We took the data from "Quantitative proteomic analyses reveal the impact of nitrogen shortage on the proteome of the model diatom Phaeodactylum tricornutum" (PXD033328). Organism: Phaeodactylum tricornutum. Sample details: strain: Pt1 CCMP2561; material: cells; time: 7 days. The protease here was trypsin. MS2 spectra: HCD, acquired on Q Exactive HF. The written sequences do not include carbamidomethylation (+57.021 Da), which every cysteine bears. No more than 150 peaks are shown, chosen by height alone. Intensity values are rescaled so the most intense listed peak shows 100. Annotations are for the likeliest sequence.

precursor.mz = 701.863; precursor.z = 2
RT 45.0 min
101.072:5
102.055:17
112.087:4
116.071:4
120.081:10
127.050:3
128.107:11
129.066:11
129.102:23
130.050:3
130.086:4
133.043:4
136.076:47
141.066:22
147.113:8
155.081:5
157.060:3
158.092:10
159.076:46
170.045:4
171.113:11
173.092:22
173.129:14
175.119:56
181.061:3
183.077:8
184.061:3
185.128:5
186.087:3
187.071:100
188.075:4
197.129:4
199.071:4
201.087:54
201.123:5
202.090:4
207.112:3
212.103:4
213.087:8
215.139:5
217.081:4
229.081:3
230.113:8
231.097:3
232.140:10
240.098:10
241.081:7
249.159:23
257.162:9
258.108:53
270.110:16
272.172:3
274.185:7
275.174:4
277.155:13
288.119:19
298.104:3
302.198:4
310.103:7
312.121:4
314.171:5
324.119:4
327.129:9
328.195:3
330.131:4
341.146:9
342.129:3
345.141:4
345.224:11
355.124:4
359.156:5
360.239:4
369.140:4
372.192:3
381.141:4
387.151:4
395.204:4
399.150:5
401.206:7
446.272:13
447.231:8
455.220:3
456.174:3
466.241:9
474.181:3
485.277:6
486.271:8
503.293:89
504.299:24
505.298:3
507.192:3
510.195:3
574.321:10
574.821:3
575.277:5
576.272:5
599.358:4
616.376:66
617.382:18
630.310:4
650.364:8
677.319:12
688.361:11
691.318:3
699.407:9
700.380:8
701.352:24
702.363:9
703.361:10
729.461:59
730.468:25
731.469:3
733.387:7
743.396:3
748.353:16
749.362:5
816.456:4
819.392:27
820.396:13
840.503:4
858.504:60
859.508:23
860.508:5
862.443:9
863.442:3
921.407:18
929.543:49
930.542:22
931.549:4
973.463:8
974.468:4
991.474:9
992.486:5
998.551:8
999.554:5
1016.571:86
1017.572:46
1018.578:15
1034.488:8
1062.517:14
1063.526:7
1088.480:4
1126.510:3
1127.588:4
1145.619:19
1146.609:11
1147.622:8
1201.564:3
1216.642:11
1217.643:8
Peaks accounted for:
y1	175.12
y2	274.19
y3	345.22
y4	446.27
y5	503.29
y6	616.38
y7	729.46
y8	858.50
y9	929.54
y10	1016.57
y11	1145.62
y12	1216.64
b2	187.07
b3	258.11
b4	387.15
b5	474.18
y1-NH3	158.09
y2-NH3	257.16
y3-NH3	328.20
y5-H2O	485.28
y5-NH3	486.27
b3-H2O	240.10
b4-H2O	369.14
b5-H2O	456.17
a2	159.08
a3	230.11
a4	359.16
TA-H2O internal	155.08
IG internal	171.11
TA internal	173.09
EA-H2O internal	183.08
ES-H2O internal	199.07
EA internal	201.09
ES internal	217.08
AES-H2O internal	270.11
AES internal	288.12
EAE-H2O internal	312.12
AEL internal	314.17
EAE internal	330.13
SAEL internal	401.21
Imm-E	102.06
Imm-R-NH3	112.09
b2 isotope	188.08
EA internal isotope	202.09
y5 isotope	504.30
y5 2nd isotope	505.30
y6 isotope	617.38
y7 isotope	730.47
y7 2nd isotope	731.47
y8 isotope	859.51
y8 2nd isotope	860.51
y9 isotope	930.54
y9 2nd isotope	931.55
y10 isotope	1017.57
y10 2nd isotope	1018.58
y12 isotope	1217.64
Hits: {"GEAESAELIGTAVR": "99%"}
Chemical formula: C58H99N17O23
Monoisotopic mass: 1401.7100 Da
Backbone bonds with an ion: 12 of 13
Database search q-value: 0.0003